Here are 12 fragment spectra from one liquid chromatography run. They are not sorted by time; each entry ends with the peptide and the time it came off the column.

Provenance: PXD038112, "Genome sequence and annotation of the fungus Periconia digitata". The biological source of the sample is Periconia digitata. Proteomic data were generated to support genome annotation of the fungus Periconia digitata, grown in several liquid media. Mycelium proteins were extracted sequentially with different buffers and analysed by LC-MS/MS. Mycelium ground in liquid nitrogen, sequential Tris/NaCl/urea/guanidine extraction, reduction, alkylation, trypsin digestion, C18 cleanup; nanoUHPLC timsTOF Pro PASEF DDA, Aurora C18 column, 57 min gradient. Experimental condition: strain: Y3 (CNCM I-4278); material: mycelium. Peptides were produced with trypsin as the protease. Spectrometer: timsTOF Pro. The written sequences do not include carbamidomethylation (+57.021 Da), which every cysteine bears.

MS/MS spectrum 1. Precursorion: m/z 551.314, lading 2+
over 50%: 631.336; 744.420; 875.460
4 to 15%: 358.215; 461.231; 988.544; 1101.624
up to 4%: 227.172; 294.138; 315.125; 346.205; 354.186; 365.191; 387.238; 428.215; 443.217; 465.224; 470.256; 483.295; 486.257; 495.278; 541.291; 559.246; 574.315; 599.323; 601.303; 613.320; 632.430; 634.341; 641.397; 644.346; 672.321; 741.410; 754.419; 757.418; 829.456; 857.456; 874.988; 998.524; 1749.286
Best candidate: LLMLGLDAAGK
Probability correct: 0.99
Could also be: none
Peak annotations: 346.205 (y4), 461.231 (y5), 574.315 (y6), 631.336 (y7), 744.420 (y8), 875.460 (y9), 988.544 (y10), 227.172 (b2), 358.215 (b3), 641.397 (b6), 443.217 (y5-H2O), 613.320 (y7-H2O), 857.456 (y9-H2O), 486.257 (y10-NH3²⁺), 1101.624 (parent), 315.125 (internal-DAAG)
Elution time: 33.3 minutes

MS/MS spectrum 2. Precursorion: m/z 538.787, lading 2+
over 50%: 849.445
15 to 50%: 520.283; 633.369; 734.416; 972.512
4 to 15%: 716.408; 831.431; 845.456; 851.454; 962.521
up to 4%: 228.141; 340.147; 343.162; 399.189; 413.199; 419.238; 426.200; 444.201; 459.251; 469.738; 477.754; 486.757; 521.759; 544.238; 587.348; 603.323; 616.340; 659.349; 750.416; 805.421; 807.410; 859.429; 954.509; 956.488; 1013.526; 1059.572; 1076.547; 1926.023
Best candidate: NLDTLTMLR
Probability correct: 0.99
Could also be: none
Peak annotations: 419.238 (y3), 520.283 (y4), 633.369 (y5), 734.416 (y6), 849.445 (y7), 962.521 (y8), 343.162 (b3), 444.201 (b4), 616.340 (y5-NH3), 716.408 (y6-H2O), 831.431 (y7-H2O), 426.200 (b4-H2O)
Elution time: 30.3 minutes

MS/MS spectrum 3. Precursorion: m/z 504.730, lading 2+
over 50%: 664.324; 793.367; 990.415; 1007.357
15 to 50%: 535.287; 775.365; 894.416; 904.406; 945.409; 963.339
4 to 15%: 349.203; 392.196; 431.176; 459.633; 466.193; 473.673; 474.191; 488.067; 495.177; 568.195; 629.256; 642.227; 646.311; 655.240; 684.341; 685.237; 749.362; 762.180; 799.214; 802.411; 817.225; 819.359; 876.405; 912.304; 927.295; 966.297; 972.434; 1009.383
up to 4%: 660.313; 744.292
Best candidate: NTEEWTTK
Probability correct: 0.99
Could also be: none
Peak annotations: 349.203 (y3), 535.287 (y4), 664.324 (y5), 793.367 (y6), 894.416 (y7), 474.191 (b4), 646.311 (y5-H2O), 775.365 (y6-H2O), 876.405 (y7-H2O), 744.292 (b6-NH3)
Elution time: 9.6 minutes

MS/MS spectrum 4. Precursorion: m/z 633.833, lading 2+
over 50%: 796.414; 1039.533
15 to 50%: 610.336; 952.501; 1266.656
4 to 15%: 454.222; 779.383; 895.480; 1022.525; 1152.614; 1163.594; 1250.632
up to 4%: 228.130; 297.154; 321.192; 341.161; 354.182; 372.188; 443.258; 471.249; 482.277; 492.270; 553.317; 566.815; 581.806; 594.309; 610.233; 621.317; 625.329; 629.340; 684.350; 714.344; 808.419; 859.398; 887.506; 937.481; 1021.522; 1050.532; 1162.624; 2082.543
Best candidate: NISGVWGALHGR
Probability correct: 0.99
Could also be: none
Peak annotations: 482.277 (y4), 553.317 (y5), 610.336 (y6), 796.414 (y7), 895.480 (y8), 952.501 (y9), 1039.533 (y10), 1152.614 (y11), 228.130 (b2), 372.188 (b4), 471.249 (b5), 714.344 (b7), 779.383 (y7-NH3), 1021.522 (y10-H2O), 297.154 (b3-H2O), 454.222 (b5-NH3), 443.258 (a5), 1266.656 (parent)
Elution time: 24.3 minutes

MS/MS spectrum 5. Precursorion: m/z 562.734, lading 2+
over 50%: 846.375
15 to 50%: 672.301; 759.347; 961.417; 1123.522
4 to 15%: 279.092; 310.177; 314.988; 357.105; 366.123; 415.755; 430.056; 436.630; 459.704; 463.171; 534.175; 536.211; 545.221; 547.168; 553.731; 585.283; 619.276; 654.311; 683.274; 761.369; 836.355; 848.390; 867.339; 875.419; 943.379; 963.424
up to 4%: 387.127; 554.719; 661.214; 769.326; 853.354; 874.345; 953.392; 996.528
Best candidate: YDSSSSSTYK
Probability correct: 0.99
Could also be: none
Peak annotations: 310.177 (y2), 585.283 (y5), 672.301 (y6), 759.347 (y7), 846.375 (y8), 961.417 (y9), 279.092 (b2), 366.123 (b3), 654.311 (y6-H2O), 943.379 (y9-H2O), 553.731 (parent-H2O²⁺)
Elution time: 0.9 minutes

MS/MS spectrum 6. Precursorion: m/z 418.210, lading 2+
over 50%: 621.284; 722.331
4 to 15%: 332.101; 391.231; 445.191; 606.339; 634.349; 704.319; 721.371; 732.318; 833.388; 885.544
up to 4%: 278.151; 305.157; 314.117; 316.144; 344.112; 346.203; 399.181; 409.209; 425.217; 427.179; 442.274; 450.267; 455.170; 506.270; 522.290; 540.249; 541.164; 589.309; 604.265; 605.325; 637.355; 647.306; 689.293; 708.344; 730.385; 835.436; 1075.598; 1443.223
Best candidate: LTDDIMK
Probability correct: 0.99
Could also be: none
Peak annotations: 278.151 (y2), 391.231 (y3), 506.270 (y4), 621.284 (y5), 722.331 (y6), 445.191 (b4), 604.265 (y5-NH3), 704.319 (y6-H2O), 427.179 (b4-H2O), 409.209 (parent-H2O²⁺)
Elution time: 15.9 minutes

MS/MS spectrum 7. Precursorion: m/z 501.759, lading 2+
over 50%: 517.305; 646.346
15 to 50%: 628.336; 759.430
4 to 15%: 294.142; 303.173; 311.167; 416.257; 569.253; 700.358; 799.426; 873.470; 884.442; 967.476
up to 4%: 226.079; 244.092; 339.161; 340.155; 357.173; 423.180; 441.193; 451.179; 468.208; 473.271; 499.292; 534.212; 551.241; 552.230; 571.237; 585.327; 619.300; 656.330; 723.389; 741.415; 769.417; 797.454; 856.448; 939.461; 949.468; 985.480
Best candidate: ENIETIQR
Probability correct: 0.99
Could also be: none
Peak annotations: 303.173 (y2), 416.257 (y3), 517.305 (y4), 646.346 (y5), 759.430 (y6), 873.470 (y7), 244.092 (b2), 357.173 (b3), 499.292 (y4-H2O), 628.336 (y5-H2O), 741.415 (y6-H2O), 856.448 (y7-NH3), 226.079 (b2-H2O), 339.161 (b3-H2O), 468.208 (b4-H2O), 569.253 (b5-H2O)
Elution time: 12.0 minutes

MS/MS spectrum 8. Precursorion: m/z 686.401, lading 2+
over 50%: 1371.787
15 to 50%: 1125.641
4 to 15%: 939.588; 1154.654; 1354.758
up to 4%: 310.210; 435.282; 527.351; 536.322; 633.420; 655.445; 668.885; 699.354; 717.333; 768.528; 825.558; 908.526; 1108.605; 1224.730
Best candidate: FVGENGIKPLVAK
Probability correct: 0.99
Could also be: none
Peak annotations: 527.351 (y5), 655.445 (y6), 768.528 (y7), 825.558 (y8), 939.588 (y9), 1125.641 (y11), 1224.730 (y12), 1154.654 (b11), 699.354 (b7-H2O), 1371.787 (parent), 310.210 (internal-PLV)
Elution time: 21.7 minutes

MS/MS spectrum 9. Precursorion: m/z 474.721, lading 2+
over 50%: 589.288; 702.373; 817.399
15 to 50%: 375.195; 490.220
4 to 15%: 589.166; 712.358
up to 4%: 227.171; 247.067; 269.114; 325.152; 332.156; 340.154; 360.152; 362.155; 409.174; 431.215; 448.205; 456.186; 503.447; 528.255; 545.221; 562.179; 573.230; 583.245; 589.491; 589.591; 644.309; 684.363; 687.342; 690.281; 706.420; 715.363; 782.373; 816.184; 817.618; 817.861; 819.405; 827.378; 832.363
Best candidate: MDLVDAER
Probability correct: 0.99
Could also be: none
Peak annotations: 375.195 (y3), 490.220 (y4), 589.288 (y5), 702.373 (y6), 817.399 (y7), 360.152 (b3), 684.363 (y6-H2O), 332.156 (a3)
Elution time: 19.0 minutes

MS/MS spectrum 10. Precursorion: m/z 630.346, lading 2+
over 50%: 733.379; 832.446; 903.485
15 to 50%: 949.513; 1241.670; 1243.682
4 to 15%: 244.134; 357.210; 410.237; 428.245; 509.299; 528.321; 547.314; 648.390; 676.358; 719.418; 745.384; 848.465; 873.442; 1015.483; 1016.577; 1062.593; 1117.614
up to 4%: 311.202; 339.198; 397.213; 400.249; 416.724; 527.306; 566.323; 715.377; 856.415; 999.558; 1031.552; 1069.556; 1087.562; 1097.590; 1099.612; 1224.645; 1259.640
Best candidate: AATLAVGETALSR
Probability correct: 0.99
Could also be: none
Peak annotations: 547.314 (y5), 676.358 (y6), 733.379 (y7), 832.446 (y8), 416.724 (y8²⁺), 903.485 (y9), 1016.577 (y10), 1117.614 (y11), 357.210 (b4), 428.245 (b5), 527.306 (b6), 244.134 (y2-H2O), 715.377 (y7-H2O), 1099.612 (y11-H2O), 339.198 (b4-H2O), 410.237 (b5-H2O), 509.299 (b6-H2O), 566.323 (b7-H2O)
Elution time: 23.2 minutes

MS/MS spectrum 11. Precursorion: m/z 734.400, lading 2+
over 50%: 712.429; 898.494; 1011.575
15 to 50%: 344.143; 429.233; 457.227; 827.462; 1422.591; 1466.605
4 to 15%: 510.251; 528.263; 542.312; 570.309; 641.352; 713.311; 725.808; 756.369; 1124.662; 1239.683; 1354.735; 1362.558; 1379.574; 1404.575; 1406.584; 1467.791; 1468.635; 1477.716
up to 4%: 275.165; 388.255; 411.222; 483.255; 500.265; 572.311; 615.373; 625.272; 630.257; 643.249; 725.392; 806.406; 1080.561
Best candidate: IDDILADPNLLQK
Probability correct: 0.99
Could also be: none
Peak annotations: 275.165 (y2), 388.255 (y3), 615.373 (y5), 712.429 (y6), 827.462 (y7), 898.494 (y8), 1011.575 (y9), 1124.662 (y10), 1239.683 (y11), 1354.735 (y12), 344.143 (b3), 457.227 (b4), 570.309 (b5), 641.352 (b6), 756.369 (b7), 1080.561 (b10), 429.233 (a4), 542.312 (a5), 725.392 (parent-H2O²⁺), 1467.791 (parent)
Elution time: 34.5 minutes

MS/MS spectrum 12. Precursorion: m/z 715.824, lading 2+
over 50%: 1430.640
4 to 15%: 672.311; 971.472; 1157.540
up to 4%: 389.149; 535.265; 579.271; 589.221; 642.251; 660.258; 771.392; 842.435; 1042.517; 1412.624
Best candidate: SWDAEAVHTASEK
Probability correct: 0.99
Could also be: none
Peak annotations: 535.265 (y5), 771.392 (y7), 842.435 (y8), 971.472 (y9), 1042.517 (y10), 1157.540 (y11), 579.271 (y11²⁺), 672.311 (y12²⁺), 389.149 (b3), 589.221 (b5), 660.258 (b6), 642.251 (b6-H2O), 1430.640 (parent)
Elution time: 13.5 minutes